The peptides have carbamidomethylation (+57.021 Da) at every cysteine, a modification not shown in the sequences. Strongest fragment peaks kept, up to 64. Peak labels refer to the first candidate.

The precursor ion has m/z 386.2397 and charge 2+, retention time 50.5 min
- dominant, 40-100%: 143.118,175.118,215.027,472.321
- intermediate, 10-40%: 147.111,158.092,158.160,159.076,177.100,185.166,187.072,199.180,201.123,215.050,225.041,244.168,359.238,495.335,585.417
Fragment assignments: 158.092 y1-NH3 | 159.076 a2 | 175.118 y1 | 187.072 b2 | 359.238 y3 | 472.321 y4
Assignment: DALLALR (prob. 85%) or DALIALR (prob. 10%)
Modified residues: none
Elemental formula: C34H62N10O10
Calculated monoisotopic mass: 770.4650 Da
Precursor mass error: -0.2 ppm
Intensity explained: 45%
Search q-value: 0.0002
Residues whose order the peaks leave open: D1-A2, A5-L6

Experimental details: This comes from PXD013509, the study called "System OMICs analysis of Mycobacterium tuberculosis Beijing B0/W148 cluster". Material from Mycobacterium tuberculosis was analysed. Proteogenomic and multi-omics characterisation of Mycobacterium tuberculosis strain RUS_B0, a representative of the Beijing B0/W148 cluster, compared with reference strain H37Rv. Label-free proteomics of cultured cells was combined with genome and RNA-seq data to find expression differences, correct gene start sites and identify new genes; the H37Rv proteome came from a separate dataset. Recorded for this sample: material: cells; medium: Middlebrook 7H9 with OADC; extract: whole-cell lysate, in-gel trypsin digest. enzyme=trypsin. The measurements were made on Q Exactive.